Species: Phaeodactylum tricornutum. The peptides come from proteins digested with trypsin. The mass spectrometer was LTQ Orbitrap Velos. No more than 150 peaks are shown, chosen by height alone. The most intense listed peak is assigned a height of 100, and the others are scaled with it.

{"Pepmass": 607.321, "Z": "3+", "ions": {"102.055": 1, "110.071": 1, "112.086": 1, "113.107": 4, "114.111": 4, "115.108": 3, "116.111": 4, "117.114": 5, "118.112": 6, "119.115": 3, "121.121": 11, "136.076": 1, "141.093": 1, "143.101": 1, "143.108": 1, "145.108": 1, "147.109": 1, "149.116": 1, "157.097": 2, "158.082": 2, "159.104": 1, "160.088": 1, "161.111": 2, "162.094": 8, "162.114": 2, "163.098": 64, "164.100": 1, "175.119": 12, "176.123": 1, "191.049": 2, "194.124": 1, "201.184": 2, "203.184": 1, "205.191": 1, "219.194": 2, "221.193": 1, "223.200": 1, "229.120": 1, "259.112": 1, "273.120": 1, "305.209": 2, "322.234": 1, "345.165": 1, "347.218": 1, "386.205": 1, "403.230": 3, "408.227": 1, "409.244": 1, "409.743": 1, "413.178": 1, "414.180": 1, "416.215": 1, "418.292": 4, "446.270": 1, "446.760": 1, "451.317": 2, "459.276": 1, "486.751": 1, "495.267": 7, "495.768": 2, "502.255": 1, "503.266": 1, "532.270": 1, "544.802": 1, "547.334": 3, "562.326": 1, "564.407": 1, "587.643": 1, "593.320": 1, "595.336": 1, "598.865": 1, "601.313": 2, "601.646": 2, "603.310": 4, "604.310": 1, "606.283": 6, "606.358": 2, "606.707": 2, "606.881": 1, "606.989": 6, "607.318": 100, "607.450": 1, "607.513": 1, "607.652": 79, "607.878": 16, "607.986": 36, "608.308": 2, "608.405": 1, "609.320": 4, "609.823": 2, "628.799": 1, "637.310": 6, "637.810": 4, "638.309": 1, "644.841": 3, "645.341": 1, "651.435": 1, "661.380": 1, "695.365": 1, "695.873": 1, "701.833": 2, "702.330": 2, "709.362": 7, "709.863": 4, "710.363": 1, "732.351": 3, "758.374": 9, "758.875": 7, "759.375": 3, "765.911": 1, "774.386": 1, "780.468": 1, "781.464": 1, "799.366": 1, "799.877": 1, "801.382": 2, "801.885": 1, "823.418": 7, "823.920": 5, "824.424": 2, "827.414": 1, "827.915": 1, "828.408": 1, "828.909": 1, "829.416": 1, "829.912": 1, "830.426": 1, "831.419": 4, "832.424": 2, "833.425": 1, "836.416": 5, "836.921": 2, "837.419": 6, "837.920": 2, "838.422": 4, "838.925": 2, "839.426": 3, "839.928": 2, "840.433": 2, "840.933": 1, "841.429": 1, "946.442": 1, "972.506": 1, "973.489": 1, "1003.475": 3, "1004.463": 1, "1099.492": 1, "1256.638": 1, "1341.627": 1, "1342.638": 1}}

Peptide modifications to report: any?
Yes, it has an iTRAQ 8-plex tag on the N-terminus.

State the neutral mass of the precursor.
1818.941 Da, calculated as (m/z − 1.00728) × 3.

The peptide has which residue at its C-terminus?
R (arginine).

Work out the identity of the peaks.
y1 +R 175.119, y3 +LD 403.230, y4 +E 532.270, y5 +A 603.310, y6 +E 732.351, y7 +V 831.419, y7++ 416.215, y8 +D 946.442, y9 +G 1003.475, y11++ +NR 637.310, y12++ +E 701.833, b1 +[iTRAQ8plex]-I 418.292, b2 +E 547.334, b3 +N 661.380, b4++ +R 409.244, b6++ +GD 495.267, b7++ +V 544.802, b8++ +E 609.320, b9++ +A 644.841, b10++ +E 709.362, b11++ +L 765.911, b12++ +D 823.418, y2-NH3 273.120, y3-NH3 386.205, y11-NH3++ 628.799, b6-NH3 972.506, b6-NH3++ 486.751, prec-H2O+++ 601.313, prec+++ 607.318, imm E 102.055, imm R-NH3 112.086, whole tag 305.209, reporter 113.107, reporter 114.111, reporter 115.108, reporter 116.111, reporter 117.114, reporter 118.112, reporter 119.115, reporter 121.121, y1 isotope 176.123, b4++ isotope 409.743, b6++ isotope 495.768, prec-H2O+++ isotope 601.646, y5 isotope 604.310, prec+++ isotope 607.652, prec+++ 2nd isotope 607.986, b8++ isotope 609.823, y11++ isotope 637.810, y11++ 2nd isotope 638.309, b9++ isotope 645.341, y12++ isotope 702.330, b10++ isotope 709.863, b10++ 2nd isotope 710.363, b12++ isotope 823.920, b12++ 2nd isotope 824.424, y7 isotope 832.424, y7 2nd isotope 833.425

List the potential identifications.
[iTRAQ8plex]-IENRGDVEAELDR (secure)

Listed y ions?
y1, y3, y4, y5, y6, y7, y8, y9, y11 and y12.

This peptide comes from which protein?
RmlD-like substrate binding domain-containing protein (PHATRDRAFT_23281, B7GAV2), residues 36 to 48.

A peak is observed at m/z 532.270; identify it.
Peak m/z 532.270 -> y4: the last 4 residues (ELDR), charge 1+.

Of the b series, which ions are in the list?
b1, b2, b3, b4, b6, b7, b8, b9, b10, b11 and b12.